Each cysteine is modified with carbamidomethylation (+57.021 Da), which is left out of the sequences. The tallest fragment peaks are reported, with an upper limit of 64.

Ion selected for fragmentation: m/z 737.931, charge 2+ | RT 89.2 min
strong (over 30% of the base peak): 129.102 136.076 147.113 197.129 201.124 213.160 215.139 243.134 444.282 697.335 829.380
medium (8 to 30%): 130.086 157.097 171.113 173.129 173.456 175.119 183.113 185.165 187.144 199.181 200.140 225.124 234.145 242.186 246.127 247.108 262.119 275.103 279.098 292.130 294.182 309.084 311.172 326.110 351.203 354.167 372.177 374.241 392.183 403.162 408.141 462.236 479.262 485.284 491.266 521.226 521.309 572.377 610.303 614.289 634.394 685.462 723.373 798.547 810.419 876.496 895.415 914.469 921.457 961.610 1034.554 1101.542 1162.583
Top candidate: IGVEDYILKPISK
Reliability: near certain
Mods: none; Chemical formula: C69H115N15O20; Calculated mass: 1473.8443 Da; Share of listed intensity explained: 32%; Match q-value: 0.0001; Protein match: Response regulator receiver domain protein (HMPREF0397_0773, D5RC38)
Ion assignments:
129.102: y_1-18
130.086: y_1-17
136.076: Imm-Y
147.113: y_1
171.113: b_2
234.145: y_2
242.186: a_3
392.183: DYI internal
408.141: EDY internal
444.282: y_4
521.226: EDYI internal
572.377: y_5
685.462: y_6
798.547: y_7
961.610: y_8
Looks chimeric with: VTLNGDGNAIFNLK (2+), giving b_2 201.124, y_3 374.241, y_4 521.309, y_5 634.394, y_8 876.496, y_11 1162.583

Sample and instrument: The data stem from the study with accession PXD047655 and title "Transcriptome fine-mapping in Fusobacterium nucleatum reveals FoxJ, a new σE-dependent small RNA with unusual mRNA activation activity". The sample derives from Fusobacterium nucleatum subsp. nucleatum ATCC 23726. Recorded for this sample: strain: ATCC 23726; material: cells; genome: NZ_CP028109.1. Proteolysis was carried out with trypsin. The spectra come from Orbitrap Fusion, and fragmentation was by HCD.